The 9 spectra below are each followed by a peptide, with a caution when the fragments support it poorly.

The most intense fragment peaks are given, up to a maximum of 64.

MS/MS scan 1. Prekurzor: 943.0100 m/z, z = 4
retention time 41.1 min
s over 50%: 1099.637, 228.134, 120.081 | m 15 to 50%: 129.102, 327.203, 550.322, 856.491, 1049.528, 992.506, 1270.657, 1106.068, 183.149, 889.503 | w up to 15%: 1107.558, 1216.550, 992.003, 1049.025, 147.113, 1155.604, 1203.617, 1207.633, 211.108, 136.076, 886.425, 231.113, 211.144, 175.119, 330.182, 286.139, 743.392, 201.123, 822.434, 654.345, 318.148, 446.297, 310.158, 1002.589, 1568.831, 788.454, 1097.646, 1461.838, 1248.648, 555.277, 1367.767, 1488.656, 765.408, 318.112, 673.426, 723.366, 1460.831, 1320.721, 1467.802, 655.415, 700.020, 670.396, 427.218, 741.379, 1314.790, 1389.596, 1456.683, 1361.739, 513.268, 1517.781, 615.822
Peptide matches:
* VQVPNMQDKTEWKLN[Deamidated]GQVLVFTLPLTDQVSVIK - 0.80
* anything else - 0.20
Ions assigned: immonium F at 120.081, y1-18 at 129.102, y1 at 147.113, internal LP-28 at 183.149, b2-17 at 211.108, internal LP at 211.144, b2 at 228.134, internal LN[Deamidated]G at 286.139, b3 at 327.203, internal PLTD at 427.218, y4 at 446.297, y10(2+) at 550.322, internal PLTDQ at 555.277, internal PLTDQV at 654.345, y6-18 at 655.415, y6 at 673.426, y7 at 788.454, y8 at 889.503, y9 at 1002.589, b18(2+) at 1049.025, b18(2+) 13C at 1049.528, y10 at 1099.637, b22-17(2+) at 1270.657, b12 at 1456.683, y13 at 1460.831, y13 13C at 1461.838

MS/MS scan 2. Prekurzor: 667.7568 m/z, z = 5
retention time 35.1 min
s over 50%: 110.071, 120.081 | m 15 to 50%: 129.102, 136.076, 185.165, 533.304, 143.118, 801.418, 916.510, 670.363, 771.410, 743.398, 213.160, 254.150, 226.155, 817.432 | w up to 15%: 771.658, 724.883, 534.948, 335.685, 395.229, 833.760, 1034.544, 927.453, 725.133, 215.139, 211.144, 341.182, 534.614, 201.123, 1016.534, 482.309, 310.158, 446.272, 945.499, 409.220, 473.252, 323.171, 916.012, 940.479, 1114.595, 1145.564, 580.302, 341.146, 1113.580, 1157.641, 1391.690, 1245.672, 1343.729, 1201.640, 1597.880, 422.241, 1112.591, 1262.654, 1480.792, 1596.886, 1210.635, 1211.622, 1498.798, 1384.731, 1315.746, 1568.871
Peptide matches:
* [Delta:H(2)C(2)]-LNSVQSSERPLFLVHPIEGSTTVFHSLASR - 0.40
* anything else - 0.60
Ions assigned: immonium H at 110.071, immonium F at 120.081, internal LV-28 at 185.165, internal TV at 201.123, internal PL at 211.144, internal LV at 213.160, a2 at 226.155, b2 at 254.150, b3-18 at 323.171, y6(2+) at 335.685, b3 at 341.182, y7(2+) at 409.220, b4-18 at 422.241, y4 at 446.272, y5 at 533.304, y15(3+) at 534.614, y15(3+) 13C at 534.948, y16(3+) at 580.302, y6 at 670.363, y15(2+) at 801.418, y7 at 817.432, y12 at 1262.654, b12 at 1384.731, y13 at 1391.690, b13-17 at 1480.792, a14 at 1568.871, b14 at 1596.886, b14 13C at 1597.880

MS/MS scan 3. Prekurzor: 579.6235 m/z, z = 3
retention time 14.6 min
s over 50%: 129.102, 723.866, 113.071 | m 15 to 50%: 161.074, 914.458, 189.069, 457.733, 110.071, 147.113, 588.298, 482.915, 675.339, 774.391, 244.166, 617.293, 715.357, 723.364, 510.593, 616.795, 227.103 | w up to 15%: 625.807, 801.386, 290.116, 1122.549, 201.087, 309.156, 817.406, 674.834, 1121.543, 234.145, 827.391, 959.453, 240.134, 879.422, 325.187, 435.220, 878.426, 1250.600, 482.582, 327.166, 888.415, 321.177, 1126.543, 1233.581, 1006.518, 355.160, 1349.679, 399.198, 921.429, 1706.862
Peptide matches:
* GMTPVQDKEEGKNSSK via the M+2 peak - 0.70
* GMTPVQ[Deamidated]DKEEGKNSSK via the M+1 peak - 0.20
Either deamidation, or the instrument picked a heavier isotope.
Protein's organism: Homo sapiens
Ions assigned under the best match: y1-18 at 129.102, y1 at 147.113, a2 at 161.074, b2 at 189.069, y2 at 234.145, b3 at 290.116, y3 at 321.177, internal PVQ at 325.187, y4 at 435.220, y13(3+) at 482.582, y13(3+) 13C at 482.915, y11-17(2+) at 616.795, y11-17(2+) 13C at 617.293, y12(2+) at 674.834, y12(2+) 13C at 675.339, y13(2+) at 723.364, y13(2+) 13C at 723.866, y8 at 878.426, y8 13C at 879.422, y9 at 1006.518, y10 at 1121.543, y10 13C at 1122.549

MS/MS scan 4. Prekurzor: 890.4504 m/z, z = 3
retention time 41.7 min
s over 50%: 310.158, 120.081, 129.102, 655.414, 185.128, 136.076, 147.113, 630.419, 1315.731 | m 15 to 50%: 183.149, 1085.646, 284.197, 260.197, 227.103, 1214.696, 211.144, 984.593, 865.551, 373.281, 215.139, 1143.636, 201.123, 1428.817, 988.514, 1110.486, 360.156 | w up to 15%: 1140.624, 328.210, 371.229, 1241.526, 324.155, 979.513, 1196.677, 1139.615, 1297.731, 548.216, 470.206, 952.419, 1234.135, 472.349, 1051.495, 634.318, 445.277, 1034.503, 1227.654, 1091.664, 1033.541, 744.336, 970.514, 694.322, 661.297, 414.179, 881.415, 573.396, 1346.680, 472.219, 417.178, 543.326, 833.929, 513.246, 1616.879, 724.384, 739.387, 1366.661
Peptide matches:
* IAVYSC[Carbamidomethyl]PFDGMITETK[Biotin]GTVLIK - 0.90
Modifications: carbamidomethylation on C6 and biotinylation on K16; Bond coverage: 15 of 21; Protein's organism: Homo sapiens; Order not fixed by the main ion series: I1-A2, Y4-C6, P7-D9, T13-E14
Ions assigned: immonium F at 120.081, y1-18 at 129.102, immonium Y at 136.076, y1 at 147.113, b2 at 185.128, internal TV at 201.123, internal IT at 215.139, y2 at 260.197, b3 at 284.197, internal PFD at 360.156, internal GTVL at 371.229, y3 at 373.281, internal PFDG at 417.178, y4 at 472.349, internal TK[Biotin]G at 513.246, y8(2+) at 543.326, internal PFDGM at 548.216, y5 at 573.396, y6 at 630.419, internal PFDGMI at 661.297, b6 at 694.322, y16-18(2+) at 979.513, y7 at 984.593, y16(2+) at 988.514, y8 at 1085.646, b10 at 1110.486, y9-18 at 1196.677, b11 at 1241.526, y10 at 1315.731, y11 at 1428.817, y13 at 1616.879

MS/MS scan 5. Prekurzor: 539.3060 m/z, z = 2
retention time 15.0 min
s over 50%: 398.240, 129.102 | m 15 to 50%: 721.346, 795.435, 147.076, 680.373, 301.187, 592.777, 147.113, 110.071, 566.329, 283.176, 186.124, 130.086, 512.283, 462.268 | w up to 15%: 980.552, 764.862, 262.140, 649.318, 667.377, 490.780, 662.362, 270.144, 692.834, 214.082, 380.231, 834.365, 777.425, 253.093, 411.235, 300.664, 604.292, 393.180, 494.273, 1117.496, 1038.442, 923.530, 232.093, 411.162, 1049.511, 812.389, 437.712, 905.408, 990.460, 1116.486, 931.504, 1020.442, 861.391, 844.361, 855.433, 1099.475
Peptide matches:
* PGKGATPAPPGK - 0.99
Modifications: none; Bond coverage: 8 of 11; Protein's organism: Homo sapiens; Cleavage: one end was not made by the enzyme; Order not fixed by the main ion series: G4-A5, P7-A8, P10-G11
Ions assigned: y1-18 at 129.102, y1-17 at 130.086, y1 at 147.113, y2-18 at 186.124, internal ATP at 270.144, b3 at 283.176, y3 at 301.187, y4-18 at 380.231, y4 at 398.240, b5 at 411.235, y10(2+) at 462.268, y11(2+) at 490.780, b6-18 at 494.273, b6 at 512.283, y6 at 566.329, b8-18 at 662.362, y7 at 667.377, b8 at 680.373, b9 at 777.425, y9 at 795.435, y10 at 923.530, b11 at 931.504, y11 at 980.552

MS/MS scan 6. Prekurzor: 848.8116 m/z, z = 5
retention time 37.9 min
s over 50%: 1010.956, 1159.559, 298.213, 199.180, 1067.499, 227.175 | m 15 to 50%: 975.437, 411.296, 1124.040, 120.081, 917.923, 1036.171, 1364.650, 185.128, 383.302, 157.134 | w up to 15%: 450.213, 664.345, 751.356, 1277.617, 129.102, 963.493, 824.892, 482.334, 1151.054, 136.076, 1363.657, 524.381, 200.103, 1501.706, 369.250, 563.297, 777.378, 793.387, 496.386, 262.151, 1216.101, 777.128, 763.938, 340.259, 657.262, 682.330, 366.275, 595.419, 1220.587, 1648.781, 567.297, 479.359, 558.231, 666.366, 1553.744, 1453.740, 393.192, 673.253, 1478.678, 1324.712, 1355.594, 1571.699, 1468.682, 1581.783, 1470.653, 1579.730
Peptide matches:
* LALC[Carbamidomethyl]SADSVAFPVLTHSTRN[Deamidated]GLPDHTDPEDNEIVC[Carbamidomethyl]FLK - 0.60
* anything else - 0.40
Ions assigned: immonium F at 120.081, y1-18 at 129.102, a2 at 157.134, b2 at 185.128, b3 at 298.213, y4 at 567.297, y5 at 666.366, y11(2+) at 682.330, y11 at 1363.657, y12 at 1478.678, y13 at 1579.730

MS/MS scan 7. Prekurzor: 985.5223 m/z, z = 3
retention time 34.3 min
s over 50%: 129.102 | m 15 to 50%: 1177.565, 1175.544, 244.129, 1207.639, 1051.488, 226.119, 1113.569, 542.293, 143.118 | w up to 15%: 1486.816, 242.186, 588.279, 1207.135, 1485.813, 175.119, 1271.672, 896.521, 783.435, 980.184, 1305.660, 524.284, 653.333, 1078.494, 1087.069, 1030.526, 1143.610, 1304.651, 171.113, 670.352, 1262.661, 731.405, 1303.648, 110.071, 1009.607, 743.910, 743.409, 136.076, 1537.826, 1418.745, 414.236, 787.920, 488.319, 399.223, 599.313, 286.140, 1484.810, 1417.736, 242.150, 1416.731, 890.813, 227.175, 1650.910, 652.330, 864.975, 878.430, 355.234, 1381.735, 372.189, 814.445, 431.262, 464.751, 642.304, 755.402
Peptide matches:
* GIDKQGALLLEQ[Deamidated]DGIIKPWM[Oxidation]GGEISLR - 0.50
* GIDKQGALLLEQDGIIKPWM[Oxidation]GGEISLR via the M+1 peak - 0.10
* anything else - 0.40
Either deamidation, or the instrument picked a heavier isotope.
Ions assigned under the best match: a2 at 143.118, b2 at 171.113, y1 at 175.119, internal GAL at 242.150, b3 at 286.140, internal GALL at 355.234, internal DKQ at 372.189, internal DGII at 399.223, b4 at 414.236, y4 at 488.319, b5-18 at 524.284, b5 at 542.293, b6 at 599.313, b7 at 670.352, y7 at 731.405, b8 at 783.435, y8-64 at 814.445, b9 at 896.521, b10 at 1009.607, y22(2+) at 1207.135, y22(2+) 13C at 1207.639, y23-17(2+) at 1262.661, b26-18(2+) at 1381.735

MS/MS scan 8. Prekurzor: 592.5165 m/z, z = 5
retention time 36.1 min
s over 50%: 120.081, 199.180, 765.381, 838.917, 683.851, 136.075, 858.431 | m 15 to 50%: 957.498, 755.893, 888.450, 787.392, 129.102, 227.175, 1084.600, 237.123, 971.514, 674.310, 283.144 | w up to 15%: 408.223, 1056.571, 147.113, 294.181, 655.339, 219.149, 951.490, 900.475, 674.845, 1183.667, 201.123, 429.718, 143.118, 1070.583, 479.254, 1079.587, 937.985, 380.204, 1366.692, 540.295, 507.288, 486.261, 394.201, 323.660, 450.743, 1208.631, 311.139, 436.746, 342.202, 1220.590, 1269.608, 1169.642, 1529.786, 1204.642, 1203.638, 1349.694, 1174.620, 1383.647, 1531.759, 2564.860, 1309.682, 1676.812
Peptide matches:
* NKPEIFEVIRDVFTVNKAAHVQQM[Oxidation]K via the M+1 peak - 0.60
* NKPEIFEVIRDVFTVN[Deamidated]KAAHVQQM[Oxidation]K - 0.15
* anything else - 0.25
Either deamidation, or the instrument picked a heavier isotope.
Ions assigned under the best match: immonium F at 120.081, y1-18 at 129.102, y1 at 147.113, internal EVI at 342.202, b7(2+) at 429.718, b8(2+) at 479.254, y4-64 at 486.261, b7 at 858.431, b8 at 957.498, b9 at 1070.583, b21(2+) at 1204.642, y22(2+) at 1309.682, y23-17(2+) at 1349.694

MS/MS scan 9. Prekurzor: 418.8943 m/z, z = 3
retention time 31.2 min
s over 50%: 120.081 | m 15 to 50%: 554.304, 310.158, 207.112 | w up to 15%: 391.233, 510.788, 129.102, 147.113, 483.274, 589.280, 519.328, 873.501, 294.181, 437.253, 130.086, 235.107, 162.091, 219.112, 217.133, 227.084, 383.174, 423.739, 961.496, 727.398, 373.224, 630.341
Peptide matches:
* FSFK[Biotin]KPFK - 0.85
* FSFKK[Biotin]PFK - 0.05
Localization is not certain.
Modifications: biotinylation on K4; Bond coverage: 7 of 7; Protein's organism: Homo sapiens; Order not fixed by the main ion series: none
Ions assigned under the best match: immonium F at 120.081, y1-18 at 129.102, y1-17 at 130.086, y1 at 147.113, a2 at 207.112, b2 at 235.107, y2 at 294.181, y3-18 at 373.224, y3 at 391.233, y5(2+) at 437.253, internal K[Biotin]K at 483.274, y6(2+) at 510.788, y4 at 519.328, y7(2+) at 554.304, internal SFK[Biotin] at 589.280, internal FK[Biotin]K at 630.341, internal FK[Biotin]KP at 727.398, y5 at 873.501, b6 at 961.496

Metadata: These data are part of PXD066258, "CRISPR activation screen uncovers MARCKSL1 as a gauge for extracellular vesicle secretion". Sample: Homo sapiens. Digestion enzyme: trypsin. Fragmentation: HCD.